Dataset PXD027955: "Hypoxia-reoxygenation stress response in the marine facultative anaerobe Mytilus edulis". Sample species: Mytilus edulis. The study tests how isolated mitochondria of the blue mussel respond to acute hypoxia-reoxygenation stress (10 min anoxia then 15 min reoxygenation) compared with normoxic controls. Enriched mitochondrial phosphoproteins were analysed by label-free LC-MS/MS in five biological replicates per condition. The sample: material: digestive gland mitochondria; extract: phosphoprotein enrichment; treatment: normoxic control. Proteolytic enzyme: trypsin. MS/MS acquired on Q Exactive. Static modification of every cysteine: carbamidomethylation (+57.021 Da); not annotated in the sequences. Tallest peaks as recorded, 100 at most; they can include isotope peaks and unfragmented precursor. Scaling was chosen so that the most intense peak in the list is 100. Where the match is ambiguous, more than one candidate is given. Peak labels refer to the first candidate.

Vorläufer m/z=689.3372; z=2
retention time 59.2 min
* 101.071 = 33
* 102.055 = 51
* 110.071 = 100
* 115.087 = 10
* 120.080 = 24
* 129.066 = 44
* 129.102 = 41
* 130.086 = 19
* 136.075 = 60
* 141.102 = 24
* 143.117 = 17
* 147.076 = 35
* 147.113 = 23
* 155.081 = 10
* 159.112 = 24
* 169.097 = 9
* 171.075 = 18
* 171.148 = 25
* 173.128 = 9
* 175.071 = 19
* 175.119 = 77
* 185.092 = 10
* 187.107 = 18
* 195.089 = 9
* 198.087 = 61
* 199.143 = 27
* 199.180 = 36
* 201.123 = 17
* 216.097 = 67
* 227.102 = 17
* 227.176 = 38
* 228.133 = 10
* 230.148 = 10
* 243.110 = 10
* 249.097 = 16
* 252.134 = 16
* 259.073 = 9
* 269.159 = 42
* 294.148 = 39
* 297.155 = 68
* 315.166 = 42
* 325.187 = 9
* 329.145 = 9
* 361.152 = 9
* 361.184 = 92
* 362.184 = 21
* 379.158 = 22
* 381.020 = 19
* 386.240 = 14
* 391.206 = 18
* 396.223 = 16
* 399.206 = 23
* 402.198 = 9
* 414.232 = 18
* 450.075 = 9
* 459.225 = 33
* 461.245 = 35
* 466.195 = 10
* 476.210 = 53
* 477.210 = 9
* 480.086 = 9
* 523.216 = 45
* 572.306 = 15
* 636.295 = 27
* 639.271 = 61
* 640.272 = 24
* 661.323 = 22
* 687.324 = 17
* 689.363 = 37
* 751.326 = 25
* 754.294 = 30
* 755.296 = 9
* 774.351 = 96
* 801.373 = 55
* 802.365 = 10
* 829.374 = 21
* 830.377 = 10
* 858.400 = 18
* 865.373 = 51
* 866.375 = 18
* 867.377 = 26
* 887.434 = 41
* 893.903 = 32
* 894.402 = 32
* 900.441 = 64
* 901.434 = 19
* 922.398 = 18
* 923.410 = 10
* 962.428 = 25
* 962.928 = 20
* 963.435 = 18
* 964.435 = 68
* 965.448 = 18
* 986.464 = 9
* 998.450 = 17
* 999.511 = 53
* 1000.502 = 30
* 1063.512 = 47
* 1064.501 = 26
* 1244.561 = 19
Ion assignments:
* 101.07 = a2
* 129.07 = b2
* 129.10 = y1-H2O
* 130.09 = y1-NH3
* 147.11 = y1
* 198.09 = b3-H2O
* 216.10 = b3
* 228.13 = internal-LGG
* 230.15 = y2-CH4SO
* 294.15 = y2
* 297.16 = b4-H2O
* 315.17 = b4
* 329.15 = internal-VND
* 386.24 = a5
* 396.22 = b5-H2O
* 402.20 = y4-CH4SO
* 414.23 = b5
* 466.20 = y4
* 523.22 = y5
* 572.31 = y6-CH4SO
* 636.30 = y6
* 687.32 = y7-CH4SO
* 751.33 = y7
* 801.37 = y8-CH4SO
* 865.37 = y8
* 866.38 = y8 iso1
* 900.44 = y9-CH4SO
* 964.44 = y9
* 999.51 = y10-CH4SO
* 1063.51 = y10
Suggested sequence: GASVVVNDLGGDM[+15.9949]K (0.99)
PTMs: oxidation on M13; Formula: C56H96N16O22S; Explained intensity: 36%; Bond coverage: 11 of 13; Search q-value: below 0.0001; Observed mass: 1376.660 Da; Order not shown by the fragments: G1-A2, G11-D12
Probably mixed in: YTNILPYDHSR (2+), giving y1 175.12, b3 379.16, y3 399.21, y6 774.35, y7 887.43